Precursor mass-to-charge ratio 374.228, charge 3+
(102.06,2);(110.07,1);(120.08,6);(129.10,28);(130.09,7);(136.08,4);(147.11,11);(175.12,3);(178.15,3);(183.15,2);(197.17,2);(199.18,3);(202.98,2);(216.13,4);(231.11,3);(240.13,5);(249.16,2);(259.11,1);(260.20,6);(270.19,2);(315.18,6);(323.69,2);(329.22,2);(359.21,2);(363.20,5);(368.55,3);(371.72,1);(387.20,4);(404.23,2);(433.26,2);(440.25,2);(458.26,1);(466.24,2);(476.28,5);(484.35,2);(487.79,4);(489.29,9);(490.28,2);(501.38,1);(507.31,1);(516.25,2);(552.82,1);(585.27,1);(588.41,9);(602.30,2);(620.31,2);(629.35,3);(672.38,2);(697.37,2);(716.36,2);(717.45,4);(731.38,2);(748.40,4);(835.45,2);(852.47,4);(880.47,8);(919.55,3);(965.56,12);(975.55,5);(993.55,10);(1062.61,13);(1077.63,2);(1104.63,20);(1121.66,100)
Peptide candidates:
1. KQFESKIIK (0.99)
Calculated mass: 1119.6652 Da; Matched intensity: 31%; Bond coverage: 6 of 8; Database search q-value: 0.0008; Taxon: Homo sapiens; Order taken from the database: K1-F3
Identified fragments: imm(E) 102.06, b2-H2O 2+ 120.08, y1-H2O 129.10, y1-NH3 130.09, y1 147.11, b2-NH3 240.13, y2 260.20, int(SKI) 329.22, parent-NH3 3+ 368.55, b3-NH3 387.20, b3 404.23, int(ESKI) 458.26, y4-NH3 484.35, b8 2+ 487.79, y4 501.38, b4-NH3 516.25, y5 588.41, b5-H2O 602.30, b5 620.31, y6 717.45, b6-NH3 731.38, b6 748.40, y8-NH3 975.55

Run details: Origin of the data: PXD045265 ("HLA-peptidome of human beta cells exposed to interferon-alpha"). Sampled organism(s): Homo sapiens. Peptides analyzed as is, no protease digest. The instrument used was Q Exactive HF.